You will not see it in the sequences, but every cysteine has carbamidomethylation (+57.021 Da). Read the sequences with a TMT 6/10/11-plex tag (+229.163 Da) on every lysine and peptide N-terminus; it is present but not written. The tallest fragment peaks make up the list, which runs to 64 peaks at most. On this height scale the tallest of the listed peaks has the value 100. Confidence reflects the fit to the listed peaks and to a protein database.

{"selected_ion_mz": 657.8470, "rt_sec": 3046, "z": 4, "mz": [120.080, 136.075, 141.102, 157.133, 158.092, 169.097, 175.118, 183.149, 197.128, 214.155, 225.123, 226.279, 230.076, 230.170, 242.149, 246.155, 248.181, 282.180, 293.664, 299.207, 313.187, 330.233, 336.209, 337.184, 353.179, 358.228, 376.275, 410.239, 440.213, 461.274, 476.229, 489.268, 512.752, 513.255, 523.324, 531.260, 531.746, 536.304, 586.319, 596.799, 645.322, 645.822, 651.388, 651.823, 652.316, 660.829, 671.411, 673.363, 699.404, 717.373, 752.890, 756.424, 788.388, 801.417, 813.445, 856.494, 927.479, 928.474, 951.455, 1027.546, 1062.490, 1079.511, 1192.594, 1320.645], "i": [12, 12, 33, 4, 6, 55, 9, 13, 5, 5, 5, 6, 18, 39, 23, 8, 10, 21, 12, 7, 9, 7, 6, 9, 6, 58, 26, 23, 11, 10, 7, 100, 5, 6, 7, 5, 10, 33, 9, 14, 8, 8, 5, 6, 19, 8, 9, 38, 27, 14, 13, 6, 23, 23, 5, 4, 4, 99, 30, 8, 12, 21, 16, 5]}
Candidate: QMPIGGDVPALQLQYDHCK
Confidence: 0.99
Mods: only the fixed ones | Elemental formula: C110[13C]8H188N28[15N]2O33S2 | Precursor mass error: -0.6 ppm | Explained intensity: 87% | Cleavages seen: 18 of 18 | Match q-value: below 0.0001 | Measured neutral mass: 2627.359 Da | Order taken from the database: none
Peak identities: 376.275: y1, 536.304: y2, 673.363: y3, 337.184: y3++, 225.123: y3+++, 788.388: y4, 951.455: y5, 476.229: y5++, 1079.511: y6, 1192.594: y7, 596.799: y7++, 1320.645: y8, 660.829: y8++, 717.373: y9++, 752.890: y10++, 801.417: y11++, 358.228: b1, 489.268: b2, 586.319: b3, 699.404: b4, 756.424: b5, 813.445: b6, 928.474: b7, 1027.546: b8, 1062.490: y6-NH3, 531.746: y6-NH3++, 651.823: y8-H2O++, 652.316: y8-NH3++, 330.233: a1, 461.274: a2, 671.411: a4, 141.102: internal-PA-CO, 169.097: internal-PA, 197.128: internal-VP, 214.155: internal-LQ-CO, 230.076: internal-GGD, 242.149: internal-LQ, 282.180: internal-PAL, 313.187: internal-ALQ, 410.239: internal-PALQ, 440.213: internal-PIGGD, 523.324: internal-PALQL, 136.075: imm. Y, 230.170: cleaved tag

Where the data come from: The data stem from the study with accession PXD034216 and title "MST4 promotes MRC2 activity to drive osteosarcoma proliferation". The biological source of the sample is Homo sapiens. Proteins were proteolysed with trypsin. Acquisition: HCD on Orbitrap Fusion.